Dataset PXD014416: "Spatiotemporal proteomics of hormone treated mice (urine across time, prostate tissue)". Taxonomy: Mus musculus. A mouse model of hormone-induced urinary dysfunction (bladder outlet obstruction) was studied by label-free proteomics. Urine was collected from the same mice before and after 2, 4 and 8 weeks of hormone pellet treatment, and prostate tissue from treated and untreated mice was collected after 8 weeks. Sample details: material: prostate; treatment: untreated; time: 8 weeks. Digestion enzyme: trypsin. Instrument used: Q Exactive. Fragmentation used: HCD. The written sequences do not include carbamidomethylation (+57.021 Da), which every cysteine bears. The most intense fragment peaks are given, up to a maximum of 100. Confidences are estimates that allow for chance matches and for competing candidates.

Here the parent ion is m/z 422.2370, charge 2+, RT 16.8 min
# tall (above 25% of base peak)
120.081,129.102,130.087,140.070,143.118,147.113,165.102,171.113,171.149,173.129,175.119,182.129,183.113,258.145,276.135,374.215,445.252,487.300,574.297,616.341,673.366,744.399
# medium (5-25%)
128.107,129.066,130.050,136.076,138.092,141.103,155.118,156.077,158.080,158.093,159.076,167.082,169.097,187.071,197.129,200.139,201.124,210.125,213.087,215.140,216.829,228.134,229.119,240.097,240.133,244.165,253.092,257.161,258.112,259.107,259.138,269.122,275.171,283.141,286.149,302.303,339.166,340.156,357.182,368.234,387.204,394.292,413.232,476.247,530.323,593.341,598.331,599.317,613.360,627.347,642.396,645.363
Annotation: 143.118 [a2], 158.093 [y1-NH3], 171.113 [b2], 175.119 [y1], 200.139 [a3], 210.125 [b3-H2O], 228.134 [b3], 339.166 [b4-H2O], 357.182 [b4], 374.215 [y4], 413.232 [prec-H2O²⁺], 487.300 [y5], 599.317 [y6-NH3], 616.341 [y6], 673.366 [y7], 744.399 [y8]
Leading candidate: VAGELGAAR
Chance of being right: 75%
Could also be: QVEIAQR - 20%
Precursor neutral mass: 842.459 Da